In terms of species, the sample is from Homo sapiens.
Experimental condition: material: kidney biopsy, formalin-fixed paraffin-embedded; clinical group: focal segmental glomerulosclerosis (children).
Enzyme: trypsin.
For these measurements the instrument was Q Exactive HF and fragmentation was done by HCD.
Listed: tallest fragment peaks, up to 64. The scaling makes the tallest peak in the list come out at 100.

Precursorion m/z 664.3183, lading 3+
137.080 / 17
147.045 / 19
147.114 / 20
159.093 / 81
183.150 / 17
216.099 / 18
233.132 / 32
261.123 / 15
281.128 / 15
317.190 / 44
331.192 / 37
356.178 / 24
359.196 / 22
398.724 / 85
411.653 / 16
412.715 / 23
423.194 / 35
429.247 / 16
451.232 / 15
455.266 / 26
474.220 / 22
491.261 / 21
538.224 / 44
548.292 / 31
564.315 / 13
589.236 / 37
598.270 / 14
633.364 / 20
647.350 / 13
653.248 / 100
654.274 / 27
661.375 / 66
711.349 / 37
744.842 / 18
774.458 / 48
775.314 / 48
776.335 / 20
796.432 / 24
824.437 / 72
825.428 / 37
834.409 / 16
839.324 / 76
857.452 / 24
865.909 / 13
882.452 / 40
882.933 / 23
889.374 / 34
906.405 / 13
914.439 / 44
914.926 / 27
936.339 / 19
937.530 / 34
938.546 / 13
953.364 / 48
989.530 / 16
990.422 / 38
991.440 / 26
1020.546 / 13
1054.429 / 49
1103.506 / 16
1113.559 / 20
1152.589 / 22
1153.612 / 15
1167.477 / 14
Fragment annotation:
m/z 147.114: y1
m/z 423.194: y3
m/z 538.224: y4
m/z 653.248: y5
m/z 839.324: y6
m/z 953.364: y7
m/z 1054.429: y8
m/z 1167.477: y9
m/z 865.909: y14(2+)
m/z 914.439: y15(2+)
m/z 261.123: b2
m/z 711.349: b6
m/z 356.178: b6(2+)
m/z 824.437: b7
m/z 412.715: b7(2+)
m/z 937.530: b8
m/z 1152.589: b10
m/z 359.196: y3-64
m/z 474.220: y4-64
m/z 411.653: y6-17(2+)
m/z 889.374: y7-64
m/z 936.339: y7-17
m/z 990.422: y8-64
m/z 1103.506: y9-64
m/z 1020.546: b9-18
m/z 233.132: a2
m/z 216.099: int TN
m/z 281.128: int E(+14.02)H
m/z 451.232: int IE(+14.02)HG
m/z 491.261: int PIE(+14.02)H
m/z 159.093: imm. W
ID: YPIE(+14.02)HGIITNWDDM(+15.99)EK (prob. 70%)
Precursor neutral mass: 1989.933 Da